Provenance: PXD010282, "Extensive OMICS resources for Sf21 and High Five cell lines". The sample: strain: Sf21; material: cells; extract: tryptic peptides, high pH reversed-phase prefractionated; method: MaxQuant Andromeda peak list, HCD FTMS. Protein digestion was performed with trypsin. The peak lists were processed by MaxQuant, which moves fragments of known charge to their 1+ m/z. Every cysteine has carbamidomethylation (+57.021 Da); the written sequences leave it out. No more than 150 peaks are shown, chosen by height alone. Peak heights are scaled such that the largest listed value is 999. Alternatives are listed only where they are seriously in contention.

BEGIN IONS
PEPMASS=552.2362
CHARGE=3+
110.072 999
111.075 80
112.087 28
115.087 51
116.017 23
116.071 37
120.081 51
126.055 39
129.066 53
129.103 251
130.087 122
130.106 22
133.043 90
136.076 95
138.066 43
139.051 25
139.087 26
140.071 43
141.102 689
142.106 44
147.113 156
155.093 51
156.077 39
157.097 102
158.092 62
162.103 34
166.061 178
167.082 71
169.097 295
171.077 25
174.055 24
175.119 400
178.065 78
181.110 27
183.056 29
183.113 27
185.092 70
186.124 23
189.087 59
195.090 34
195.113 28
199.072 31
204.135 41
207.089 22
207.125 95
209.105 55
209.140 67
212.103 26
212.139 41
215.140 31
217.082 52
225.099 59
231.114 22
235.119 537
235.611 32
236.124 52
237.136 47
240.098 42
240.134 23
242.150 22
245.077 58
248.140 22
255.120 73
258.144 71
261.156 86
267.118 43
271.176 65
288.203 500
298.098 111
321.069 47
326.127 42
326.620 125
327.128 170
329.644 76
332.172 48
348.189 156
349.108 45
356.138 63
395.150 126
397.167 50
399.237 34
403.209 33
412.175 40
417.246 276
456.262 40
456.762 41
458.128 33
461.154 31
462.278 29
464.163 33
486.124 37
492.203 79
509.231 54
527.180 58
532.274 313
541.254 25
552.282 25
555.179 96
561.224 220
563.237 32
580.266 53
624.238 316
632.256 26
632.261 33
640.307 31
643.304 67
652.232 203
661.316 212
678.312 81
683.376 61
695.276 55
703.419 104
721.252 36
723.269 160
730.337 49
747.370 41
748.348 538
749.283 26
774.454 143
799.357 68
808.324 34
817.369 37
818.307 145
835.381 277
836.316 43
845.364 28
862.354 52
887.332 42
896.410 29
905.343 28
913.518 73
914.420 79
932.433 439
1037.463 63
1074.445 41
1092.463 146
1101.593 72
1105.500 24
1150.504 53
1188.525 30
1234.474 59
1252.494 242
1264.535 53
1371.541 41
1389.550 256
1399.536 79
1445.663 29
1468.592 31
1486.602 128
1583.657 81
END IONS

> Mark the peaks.
175.12 = y(1); 288.20 = y(2); 417.25 = y(3); 532.27 = y(4); 661.32 = y(5); 748.35 = y(6); 835.38 = y(7); 932.43 = y(8); 1092.46 = y(9); 1252.49 = y(10); 1389.55 = y(11); 695.28 = y(11) 2+; 1486.60 = y(12); 1583.66 = y(13); 169.10 = b(2); 403.21 = b(4); 563.24 = b(5); 723.27 = b(6); 158.09 = y(1)-NH3; 271.18 = y(2)-NH3; 399.24 = y(3)-H2O; 643.30 = y(5)-H2O; 730.34 = y(6)-H2O; 817.37 = y(7)-H2O; 914.42 = y(8)-H2O; 1074.45 = y(9)-H2O; 1234.47 = y(10)-H2O; 1371.54 = y(11)-H2O; 1468.59 = y(12)-H2O; 248.14 = b(3)-H2O; 141.10 = a(2); 157.10 = PS-CO internal; 167.08 = PS-H2O internal; 185.09 = PS internal; 189.09 = SE-CO internal; 195.11 = PP internal; 199.07 = SE-H2O internal; 207.13 = PH-CO internal; 217.08 = SE internal; 235.12 = PH internal; 245.08 = ED internal; 298.10 = HC internal; 321.07 = CC internal; 332.17 = PPH internal; 395.15 = PHC internal; 458.13 = HCC internal; 461.15 = SEDE internal; 492.20 = PPHC internal; 555.18 = PHCC internal; 652.23 = PPHCC internal; 749.28 = PPHCCP internal; 110.07 = imm. H; 112.09 = imm. R-NH3; 133.04 = imm. C(cam); 111.08 = imm. H isotope; 142.11 = a(2) isotope; 236.12 = PH internal isotope

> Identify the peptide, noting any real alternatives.
APPHCCPSSEDEIR
How sure: 0.99